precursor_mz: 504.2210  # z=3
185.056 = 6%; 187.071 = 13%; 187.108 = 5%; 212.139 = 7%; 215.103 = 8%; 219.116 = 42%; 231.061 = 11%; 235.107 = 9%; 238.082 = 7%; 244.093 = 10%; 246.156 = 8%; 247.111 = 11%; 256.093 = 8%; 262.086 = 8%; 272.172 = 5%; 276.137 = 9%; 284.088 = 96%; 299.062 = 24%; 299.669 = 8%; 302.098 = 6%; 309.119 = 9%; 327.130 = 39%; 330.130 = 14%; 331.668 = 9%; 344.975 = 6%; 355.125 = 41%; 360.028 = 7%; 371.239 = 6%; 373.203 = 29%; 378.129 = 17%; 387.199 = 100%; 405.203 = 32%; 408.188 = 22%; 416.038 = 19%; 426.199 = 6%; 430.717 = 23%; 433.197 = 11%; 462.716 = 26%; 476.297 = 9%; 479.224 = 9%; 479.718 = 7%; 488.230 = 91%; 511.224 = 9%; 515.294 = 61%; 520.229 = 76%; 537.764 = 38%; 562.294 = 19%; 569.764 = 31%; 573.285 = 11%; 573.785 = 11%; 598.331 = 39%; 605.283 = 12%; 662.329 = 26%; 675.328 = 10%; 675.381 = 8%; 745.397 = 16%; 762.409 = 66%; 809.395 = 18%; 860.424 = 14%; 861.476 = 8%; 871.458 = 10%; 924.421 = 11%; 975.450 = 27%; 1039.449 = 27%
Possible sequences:
1. EGDAVDDFM[Oxidation]KPDR [secure, 99%]
PTMs: oxidation on M9
Elemental formula: C62H95N17O25S
Calculated monoisotopic mass: 1509.6406 Da
Precursor mass error: +0.4 ppm
Share of listed intensity explained: 71%
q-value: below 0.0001
Organism: Chlorobaculum tepidum
Order not shown by the fragments: E1-G2, P11-R13
Fragment assignments: {"y3 +PDR": 387.199, "y4 +K": 515.294, "y5 +M[Oxidation]": 662.329, "y5++": 331.668, "y6 +F": 809.395, "y6++": 405.203, "y7 +D": 924.421, "y7++": 462.716, "y8 +D": 1039.449, "y8++": 520.229, "y9++ +V": 569.764, "y10++ +A": 605.283, "b2 +EG": 187.071, "b3 +D": 302.098, "y5-CH4SO": 598.331, "y5-CH4SO++": 299.669, "y6-CH4SO": 745.397, "y6-CH4SO++": 373.203, "y7-CH4SO": 860.424, "y7-CH4SO++": 430.717, "y8-CH4SO": 975.450, "y8-CH4SO++": 488.230, "y8-H2O++": 511.224, "y9-CH4SO++": 537.764, "y10-CH4SO++": 573.285, "b3-H2O": 284.088, "b4-H2O": 355.125, "internal VD-CO": 187.108, "internal VD": 215.103, "internal DD": 231.061, "internal GDA": 244.093, "internal M[Oxidation]K": 276.137, "internal VDD": 330.130, "internal DDF": 378.129, "y10-CH4SO++ isotope": 573.785}
Looks chimeric with: M[Oxidation]VSISNVSR (2+), giving b2 247.111, y5 562.294, y6 675.381, y7 762.409, y8 861.476

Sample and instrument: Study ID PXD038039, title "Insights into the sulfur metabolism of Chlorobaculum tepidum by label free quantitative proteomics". The specimen is from Chlorobaculum tepidum TLS. Sample conditions: material: whole cell lysate; time: 40 hours post incubation. Peptides were generated by digestion with trypsin. Fragmentation used: HCD.